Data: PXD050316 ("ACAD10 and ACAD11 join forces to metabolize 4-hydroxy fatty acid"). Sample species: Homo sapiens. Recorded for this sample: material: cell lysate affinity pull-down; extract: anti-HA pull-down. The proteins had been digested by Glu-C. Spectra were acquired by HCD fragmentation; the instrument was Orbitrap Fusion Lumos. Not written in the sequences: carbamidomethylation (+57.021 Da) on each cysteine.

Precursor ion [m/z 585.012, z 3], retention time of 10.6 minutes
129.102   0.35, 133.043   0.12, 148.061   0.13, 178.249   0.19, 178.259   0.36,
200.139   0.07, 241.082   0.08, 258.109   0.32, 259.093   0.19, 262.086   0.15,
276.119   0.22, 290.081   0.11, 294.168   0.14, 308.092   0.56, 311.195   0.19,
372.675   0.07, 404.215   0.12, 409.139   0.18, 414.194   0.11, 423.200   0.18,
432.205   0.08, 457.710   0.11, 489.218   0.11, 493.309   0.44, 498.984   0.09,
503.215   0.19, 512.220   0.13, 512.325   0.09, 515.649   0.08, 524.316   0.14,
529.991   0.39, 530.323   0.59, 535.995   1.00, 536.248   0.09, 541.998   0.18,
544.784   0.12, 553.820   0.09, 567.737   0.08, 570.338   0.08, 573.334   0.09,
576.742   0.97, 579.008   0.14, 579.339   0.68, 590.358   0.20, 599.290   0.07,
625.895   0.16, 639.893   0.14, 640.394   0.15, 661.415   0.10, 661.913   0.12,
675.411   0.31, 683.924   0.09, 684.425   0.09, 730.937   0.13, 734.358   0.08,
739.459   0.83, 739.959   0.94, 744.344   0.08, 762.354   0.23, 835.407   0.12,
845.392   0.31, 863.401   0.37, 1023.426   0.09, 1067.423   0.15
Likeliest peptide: RAGKVRGQTPKVAKQE
Posterior probability: 0.90
Next best: none close
Chemical formula: C74H133N27O22
Calculated monoisotopic mass: 1752.0118 Da
Intensity explained: 30%
Backbone bonds with an ion: 5 of 15
Protein: Ubiquitin-like FUBI-ribosomal protein eS30 fusion protein (FAU, P62861)
Taxon: Homo sapiens
Precursor neutral mass: 1752.014 Da
Matched peaks: {"739.959": "b14(2+) iso1", "739.459": "b14(2+)", "579.339": "p-17(3+)", "258.109": "y2-18", "675.411": "b13(2+)", "276.119": "y2", "590.358": "b11(2+)", "259.093": "y2-17", "640.394": "b12(2+) iso1", "579.008": "p-18(3+)", "639.893": "b12(2+)", "148.061": "y1", "404.215": "y3"}